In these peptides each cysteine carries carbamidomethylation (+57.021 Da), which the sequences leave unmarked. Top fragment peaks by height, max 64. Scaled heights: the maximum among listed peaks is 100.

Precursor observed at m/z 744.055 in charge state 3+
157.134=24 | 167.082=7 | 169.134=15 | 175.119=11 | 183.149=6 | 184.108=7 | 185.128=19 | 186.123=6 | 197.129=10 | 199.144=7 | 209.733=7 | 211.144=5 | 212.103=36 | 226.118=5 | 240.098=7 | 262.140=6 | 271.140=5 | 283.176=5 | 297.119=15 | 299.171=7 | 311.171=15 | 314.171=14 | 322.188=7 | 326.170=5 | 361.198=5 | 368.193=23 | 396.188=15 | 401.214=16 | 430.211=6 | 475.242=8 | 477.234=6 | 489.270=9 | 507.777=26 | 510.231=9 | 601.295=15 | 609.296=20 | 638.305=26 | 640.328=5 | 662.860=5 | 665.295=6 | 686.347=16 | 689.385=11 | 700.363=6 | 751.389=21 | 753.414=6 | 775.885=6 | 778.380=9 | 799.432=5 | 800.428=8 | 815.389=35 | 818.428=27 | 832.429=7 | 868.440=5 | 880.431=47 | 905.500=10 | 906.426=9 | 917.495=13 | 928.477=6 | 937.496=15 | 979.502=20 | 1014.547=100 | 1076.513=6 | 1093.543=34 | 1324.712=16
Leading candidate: ALEYMGLQPNVPVESINIDK (0.99)
Modified residues: none | Molecular formula: C99H160N24O32S | Share of listed intensity explained: 37% | Bond coverage: 12 of 19 | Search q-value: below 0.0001 | Source protein: 3-isopropylmalate dehydratase large subunit (leuC3, Q0K8G8) | Location: 322-341 | Neutral mass: 2229.143 Da | Residues the ladder does not order: A1-L2, M5-G6, P9-V11, S15-I16, N17-I18, D19-K20
Labelled peaks:
157.13	a2+
185.13	b2+
262.14	y2+
299.17	int(GLQ)
311.17	int(PNV)
314.17	b3+
326.17	int(PVE)
430.21	int(MGLQ)
477.23	b4+
489.27	y4+
507.78	y9++
640.33	int(PVESIN)
662.86	y12++
665.30	b6+
689.39	y6+
778.38	b7+
818.43	y7+
917.50	y8+
1014.55	y9+
1324.71	y12+

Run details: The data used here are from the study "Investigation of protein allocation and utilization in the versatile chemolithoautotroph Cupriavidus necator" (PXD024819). Organism(s): Cupriavidus necator H16. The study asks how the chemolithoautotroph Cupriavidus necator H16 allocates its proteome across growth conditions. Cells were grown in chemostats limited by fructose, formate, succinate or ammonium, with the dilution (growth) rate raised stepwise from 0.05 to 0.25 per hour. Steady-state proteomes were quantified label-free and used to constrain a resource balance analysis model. The sample: strain: H16 (DSM 428); genome: GCA_000009285.2; material: whole cells; setting: chemostat steady state; medium: minimal medium, ammonium limitation (fructose carbon source); dilution rate: 0.25 per hour. The enzyme used for digestion was trypsin. Acquisition details: instrument Q Exactive HF, fragmentation HCD.